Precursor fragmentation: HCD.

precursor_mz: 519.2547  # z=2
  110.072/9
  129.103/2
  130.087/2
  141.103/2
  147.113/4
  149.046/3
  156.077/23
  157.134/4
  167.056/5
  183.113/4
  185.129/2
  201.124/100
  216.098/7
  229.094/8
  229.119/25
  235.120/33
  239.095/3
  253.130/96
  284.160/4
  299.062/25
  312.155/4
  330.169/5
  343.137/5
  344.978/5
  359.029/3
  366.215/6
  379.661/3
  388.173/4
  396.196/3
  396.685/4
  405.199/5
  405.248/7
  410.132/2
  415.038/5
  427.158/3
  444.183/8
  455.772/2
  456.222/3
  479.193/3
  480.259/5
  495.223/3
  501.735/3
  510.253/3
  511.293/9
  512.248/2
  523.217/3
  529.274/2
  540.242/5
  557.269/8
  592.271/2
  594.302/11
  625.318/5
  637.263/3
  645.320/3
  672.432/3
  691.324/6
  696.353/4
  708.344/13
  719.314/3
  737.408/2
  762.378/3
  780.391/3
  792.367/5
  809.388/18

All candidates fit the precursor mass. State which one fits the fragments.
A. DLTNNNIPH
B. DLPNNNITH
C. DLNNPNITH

Option A.

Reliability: 0.99
Peak annotations: 110.07: Imm-H, 156.08: y1, 201.12: a2, 216.10: internal TN, 229.09: internal NN, 229.12: b2, 235.12: y2-H2O, 253.13: y2, 312.16: b3-H2O, 330.17: b3, 343.14: internal NNN, 366.22: y3, 396.20: y7-H2O++, 396.69: y7-NH3++, 405.20: y7++, 444.18: internal TNNN, 456.22: internal NNNI, 480.26: y4, 510.25: precursor-H2O++, 540.24: b5-H2O, 594.30: y5, 691.32: y6-NH3, 708.34: y6, 792.37: y7-NH3, 809.39: y7